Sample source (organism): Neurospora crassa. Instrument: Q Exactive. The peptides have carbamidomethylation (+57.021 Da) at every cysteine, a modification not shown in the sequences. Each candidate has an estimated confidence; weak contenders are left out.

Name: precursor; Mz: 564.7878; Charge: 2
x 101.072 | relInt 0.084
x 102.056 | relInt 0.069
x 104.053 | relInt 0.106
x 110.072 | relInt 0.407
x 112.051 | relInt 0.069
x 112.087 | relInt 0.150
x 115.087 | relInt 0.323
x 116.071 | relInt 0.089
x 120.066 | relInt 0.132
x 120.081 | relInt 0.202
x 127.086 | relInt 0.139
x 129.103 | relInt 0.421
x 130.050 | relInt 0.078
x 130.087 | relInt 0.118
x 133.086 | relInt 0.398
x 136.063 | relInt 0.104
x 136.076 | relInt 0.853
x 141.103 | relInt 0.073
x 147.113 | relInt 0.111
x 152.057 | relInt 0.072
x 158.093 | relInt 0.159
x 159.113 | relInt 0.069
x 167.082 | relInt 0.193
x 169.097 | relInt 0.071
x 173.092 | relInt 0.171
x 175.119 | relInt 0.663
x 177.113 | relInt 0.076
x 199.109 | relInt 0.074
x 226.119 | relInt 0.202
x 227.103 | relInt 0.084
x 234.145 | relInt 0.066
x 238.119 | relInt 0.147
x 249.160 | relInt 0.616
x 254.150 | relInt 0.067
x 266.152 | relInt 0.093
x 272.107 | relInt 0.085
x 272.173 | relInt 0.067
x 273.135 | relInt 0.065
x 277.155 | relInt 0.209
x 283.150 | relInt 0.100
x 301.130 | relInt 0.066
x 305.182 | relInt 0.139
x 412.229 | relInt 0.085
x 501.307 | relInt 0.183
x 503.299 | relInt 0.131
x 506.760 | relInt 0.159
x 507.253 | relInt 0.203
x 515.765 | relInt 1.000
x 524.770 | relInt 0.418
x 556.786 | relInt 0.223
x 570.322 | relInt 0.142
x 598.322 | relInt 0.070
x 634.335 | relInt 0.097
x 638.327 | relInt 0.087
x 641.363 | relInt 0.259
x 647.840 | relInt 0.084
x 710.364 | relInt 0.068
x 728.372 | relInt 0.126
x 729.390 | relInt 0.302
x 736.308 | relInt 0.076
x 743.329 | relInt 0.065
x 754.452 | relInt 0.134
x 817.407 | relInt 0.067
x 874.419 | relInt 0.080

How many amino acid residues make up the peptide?
10 amino acid residues.

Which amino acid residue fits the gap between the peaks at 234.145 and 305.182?
Observed 71.037, residue mass 71.037, matched to alanine (A).

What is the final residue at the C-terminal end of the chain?
Lysine, symbol K.

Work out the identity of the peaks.
136.076: immonium Y, 249.160: a2, 129.103: y1-H2O, 641.363: y7-H3PO4, 277.155: b2, 501.307: y5, 570.322: y6-H3PO4, 305.182: y3, 754.452: y8-H3PO4, 130.087: y1-NH3, 147.113: y1, 234.145: y2

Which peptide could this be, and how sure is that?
{"YLIAS[Phospho]PVASK": 0.99}

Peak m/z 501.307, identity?
The m/z 501.307 peak is y5, meaning the last 5 residues (PVASK), charge 1+.

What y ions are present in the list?
y1, y2, y3 and y5.

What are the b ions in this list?
b2.

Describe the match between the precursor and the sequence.
A theoretical m/z of 564.7887 puts the error at -1.5 ppm.